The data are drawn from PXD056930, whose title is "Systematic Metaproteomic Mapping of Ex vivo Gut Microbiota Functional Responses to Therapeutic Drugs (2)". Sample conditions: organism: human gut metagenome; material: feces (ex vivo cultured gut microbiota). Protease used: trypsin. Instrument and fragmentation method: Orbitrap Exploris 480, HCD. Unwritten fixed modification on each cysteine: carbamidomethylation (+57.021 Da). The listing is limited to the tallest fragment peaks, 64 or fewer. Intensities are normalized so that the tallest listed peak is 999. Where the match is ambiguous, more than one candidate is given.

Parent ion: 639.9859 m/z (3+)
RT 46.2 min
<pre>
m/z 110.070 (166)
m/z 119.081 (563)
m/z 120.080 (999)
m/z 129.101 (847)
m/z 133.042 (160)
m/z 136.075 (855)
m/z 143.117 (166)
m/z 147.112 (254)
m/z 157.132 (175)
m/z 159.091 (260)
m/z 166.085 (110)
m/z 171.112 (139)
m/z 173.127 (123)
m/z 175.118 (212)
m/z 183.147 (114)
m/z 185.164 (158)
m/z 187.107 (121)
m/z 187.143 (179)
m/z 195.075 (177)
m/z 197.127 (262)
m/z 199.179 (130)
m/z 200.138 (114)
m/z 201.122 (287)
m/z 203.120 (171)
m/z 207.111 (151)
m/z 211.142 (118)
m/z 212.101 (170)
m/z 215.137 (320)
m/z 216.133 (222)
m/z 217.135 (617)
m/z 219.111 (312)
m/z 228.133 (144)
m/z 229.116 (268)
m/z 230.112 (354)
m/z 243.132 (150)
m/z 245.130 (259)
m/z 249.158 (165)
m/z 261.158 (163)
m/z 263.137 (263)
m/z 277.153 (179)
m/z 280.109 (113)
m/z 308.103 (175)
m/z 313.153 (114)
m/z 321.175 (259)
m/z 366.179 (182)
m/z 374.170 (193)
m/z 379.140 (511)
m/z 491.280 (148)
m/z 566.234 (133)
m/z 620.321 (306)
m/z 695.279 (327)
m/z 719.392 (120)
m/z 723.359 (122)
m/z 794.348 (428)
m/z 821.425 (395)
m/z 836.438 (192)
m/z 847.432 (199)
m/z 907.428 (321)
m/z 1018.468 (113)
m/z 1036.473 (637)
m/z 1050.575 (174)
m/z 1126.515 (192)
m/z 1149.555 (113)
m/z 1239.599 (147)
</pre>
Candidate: TQSFSKIEDYVEAVSSK (near certain, 99%)
Modified residues: none
Formula: C84H132N20O31
Calculated mass: 1916.9367 Da
Mass error: -0.5 ppm
Order taken from the database: T1-Q2, S3-K6, E8-Y10, A13-V14
Assignments:
<pre>
m/z 110.070 (166) [?]
m/z 119.081 (563) [?]
m/z 120.080 (999) [immonium F]
m/z 129.101 (847) [y1-H2O]
m/z 133.042 (160) [?]
m/z 136.075 (855) [immonium Y]
m/z 143.117 (166) [?]
m/z 147.112 (254) [y1]
m/z 157.132 (175) [?]
m/z 159.091 (260) [?]
m/z 166.085 (110) [?]
m/z 171.112 (139) [?]
m/z 173.127 (123) [?]
m/z 175.118 (212) [?]
m/z 183.147 (114) [?]
m/z 185.164 (158) [?]
m/z 187.107 (121) [?]
m/z 187.143 (179) [?]
m/z 195.075 (177) [?]
m/z 197.127 (262) [?]
m/z 199.179 (130) [?]
m/z 200.138 (114) [?]
m/z 201.122 (287) [?]
m/z 203.120 (171) [?]
m/z 207.111 (151) [?]
m/z 211.142 (118) [?]
m/z 212.101 (170) [b2-H2O]
m/z 215.137 (320) [?]
m/z 216.133 (222) [y2-H2O]
m/z 217.135 (617) [?]
m/z 219.111 (312) [?]
m/z 228.133 (144) [?]
m/z 229.116 (268) [?]
m/z 230.112 (354) [b2]
m/z 243.132 (150) [?]
m/z 245.130 (259) [?]
m/z 249.158 (165) [?]
m/z 261.158 (163) [?]
m/z 263.137 (263) [?]
m/z 277.153 (179) [?]
m/z 280.109 (113) [?]
m/z 308.103 (175) [?]
m/z 313.153 (114) [?]
m/z 321.175 (259) [y3]
m/z 366.179 (182) [?]
m/z 374.170 (193) [?]
m/z 379.140 (511) [?]
m/z 491.280 (148) [y5]
m/z 566.234 (133) [?]
m/z 620.321 (306) [y6]
m/z 695.279 (327) [?]
m/z 719.392 (120) [y7]
m/z 723.359 (122) [?]
m/z 794.348 (428) [?]
m/z 821.425 (395) [?]
m/z 836.438 (192) [?]
m/z 847.432 (199) [?]
m/z 907.428 (321) [?]
m/z 1018.468 (113) [?]
m/z 1036.473 (637) [?]
m/z 1050.575 (174) [?]
m/z 1126.515 (192) [y10]
m/z 1149.555 (113) [?]
m/z 1239.599 (147) [y11]
</pre>